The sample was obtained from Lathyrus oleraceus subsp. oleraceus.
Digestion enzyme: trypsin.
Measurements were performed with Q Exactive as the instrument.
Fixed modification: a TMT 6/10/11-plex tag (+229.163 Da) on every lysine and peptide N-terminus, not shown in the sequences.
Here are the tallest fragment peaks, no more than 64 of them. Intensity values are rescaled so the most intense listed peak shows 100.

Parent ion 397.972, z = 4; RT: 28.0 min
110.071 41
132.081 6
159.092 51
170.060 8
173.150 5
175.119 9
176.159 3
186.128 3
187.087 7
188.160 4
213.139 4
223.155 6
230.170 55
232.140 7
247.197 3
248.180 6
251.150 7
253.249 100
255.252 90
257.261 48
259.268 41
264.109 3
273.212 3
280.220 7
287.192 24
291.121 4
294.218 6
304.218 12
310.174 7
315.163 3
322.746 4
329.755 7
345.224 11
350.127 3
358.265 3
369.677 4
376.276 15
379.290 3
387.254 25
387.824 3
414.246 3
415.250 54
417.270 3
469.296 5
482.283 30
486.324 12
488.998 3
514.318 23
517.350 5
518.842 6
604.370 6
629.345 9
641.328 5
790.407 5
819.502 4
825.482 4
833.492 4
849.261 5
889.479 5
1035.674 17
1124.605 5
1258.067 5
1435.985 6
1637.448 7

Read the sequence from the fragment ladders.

The precursor has m/z 397.972 and charge 4+, which gives a neutral mass of 1587.859 Da.

y-ion series, C-terminus onward, starting at 19.018 (water plus a proton):
y1 175.119: +156.101 = R
y2 232.140: +57.021 = G
y3 345.224: +113.084 = L/I
y4 482.283: +137.059 = H
y? 790.407: +308.124 = an unassigned stretch
y? 889.479: +99.072 = V
Spacing between the final y ion and MH+: 699.39 = an unassigned stretch

b ladder as read from the N-terminus, with a proton (1.007) as the base:
b1 287.192: +286.185 = G with the terminal +229.16
b2 415.250: +128.058 = Q
b3 514.318: +99.068 = V

Across the two ladders, b 514.318 to the complement of y 889.479: 186.08 = W

The steps fix GQVWV[308.124 Da]HLGR, where a mass stands for residues that they leave open. L stands for leucine or isoleucine, which have the same mass.

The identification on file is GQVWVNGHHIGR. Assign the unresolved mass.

NGH weighs 308.123, for the gap of 308.124.
Calculated mass 1587.859 Da; observed 1587.859 Da.

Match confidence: very high, 99%
Ions assigned: [(110.07, "H immonium"), (159.09, "W immonium"), (175.12, "y1"), (230.17, "whole tag"), (232.14, "y2"), (287.19, "b1"), (310.17, "y5++"), (345.22, "y3"), (387.25, "a2"), (415.25, "b2"), (482.28, "y4"), (486.32, "a3"), (514.32, "b3"), (790.41, "y7"), (889.48, "y8")]